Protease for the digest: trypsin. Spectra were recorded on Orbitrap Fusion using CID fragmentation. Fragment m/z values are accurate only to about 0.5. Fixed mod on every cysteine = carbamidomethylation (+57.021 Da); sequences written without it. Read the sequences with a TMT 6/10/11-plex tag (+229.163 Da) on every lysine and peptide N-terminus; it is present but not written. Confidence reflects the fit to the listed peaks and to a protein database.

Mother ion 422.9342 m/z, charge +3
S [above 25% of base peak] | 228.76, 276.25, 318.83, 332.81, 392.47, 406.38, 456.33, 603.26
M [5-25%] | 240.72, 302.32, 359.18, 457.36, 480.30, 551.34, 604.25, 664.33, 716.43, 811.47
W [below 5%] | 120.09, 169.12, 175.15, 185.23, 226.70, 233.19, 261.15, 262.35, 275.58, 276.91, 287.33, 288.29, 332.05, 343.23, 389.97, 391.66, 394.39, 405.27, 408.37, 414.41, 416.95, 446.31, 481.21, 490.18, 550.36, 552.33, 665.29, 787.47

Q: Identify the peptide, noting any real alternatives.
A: {"LHALFPALR": "confident, 99%"}

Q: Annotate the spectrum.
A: y4 = 456.33 | b4++ = 332.81 | b5++ = 406.38 | y5 = 603.26 | b3++ = 276.25 | y4++ = 228.76 | b3 = 551.34 | b2 = 480.30 | y5++ = 302.32 | b4 = 664.33 | b2++ = 240.72 | y6 = 716.43 | y5 iso1 = 604.25 | b5 = 811.47 | y3 = 359.18 | y4 iso1 = 457.36 | b2 iso1 = 481.21 | y2 = 288.29 | prec-H2O+++ = 416.95 | b3 iso1 = 552.33 | b4 iso1 = 665.29 | y7++ = 394.39 | y7 = 787.47

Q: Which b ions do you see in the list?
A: b2, b3, b4 and b5.

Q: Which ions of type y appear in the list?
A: y2, y3, y4, y5, y6 and y7.

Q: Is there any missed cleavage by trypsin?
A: No missed sites.

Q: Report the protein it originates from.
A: Hydrolase (PAPYR_455, A0ABQ8UVR1), residues 709 to 717.